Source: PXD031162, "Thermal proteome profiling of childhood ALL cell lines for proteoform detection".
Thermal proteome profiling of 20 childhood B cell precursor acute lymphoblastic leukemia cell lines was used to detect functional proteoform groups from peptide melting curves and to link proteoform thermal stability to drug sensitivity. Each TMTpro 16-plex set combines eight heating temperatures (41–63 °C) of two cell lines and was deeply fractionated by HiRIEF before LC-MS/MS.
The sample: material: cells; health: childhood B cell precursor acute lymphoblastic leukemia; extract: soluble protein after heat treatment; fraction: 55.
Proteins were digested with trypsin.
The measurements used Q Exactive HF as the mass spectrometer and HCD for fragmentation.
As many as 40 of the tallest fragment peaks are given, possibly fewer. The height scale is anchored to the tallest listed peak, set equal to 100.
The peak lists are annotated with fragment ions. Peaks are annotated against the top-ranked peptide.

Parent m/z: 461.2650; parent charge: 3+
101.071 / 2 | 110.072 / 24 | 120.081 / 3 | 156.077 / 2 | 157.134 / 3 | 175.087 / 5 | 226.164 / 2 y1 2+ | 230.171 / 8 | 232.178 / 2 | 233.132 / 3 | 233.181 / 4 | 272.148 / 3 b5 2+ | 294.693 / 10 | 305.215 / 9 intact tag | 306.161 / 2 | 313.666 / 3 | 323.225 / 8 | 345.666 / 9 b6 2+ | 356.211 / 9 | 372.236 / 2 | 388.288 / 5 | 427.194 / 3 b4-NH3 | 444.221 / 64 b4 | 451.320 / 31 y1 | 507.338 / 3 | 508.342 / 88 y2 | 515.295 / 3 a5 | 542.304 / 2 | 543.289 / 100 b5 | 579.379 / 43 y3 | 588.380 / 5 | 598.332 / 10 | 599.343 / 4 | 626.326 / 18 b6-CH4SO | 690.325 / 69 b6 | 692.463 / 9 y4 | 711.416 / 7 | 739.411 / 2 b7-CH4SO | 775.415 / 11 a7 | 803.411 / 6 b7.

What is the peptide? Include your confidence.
{"RATDVM(+15.99)IAGK(+304.21)": "confident, 99%"}

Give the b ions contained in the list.
b4, b5, b6 and b7.

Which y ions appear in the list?
y1, y2, y3 and y4.

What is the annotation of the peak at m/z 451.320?
The peak at m/z 451.320 is y1: the last residue (K), charge 1+.

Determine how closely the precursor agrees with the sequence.
theoretical_mz=461.2646; error=+0.9 ppm.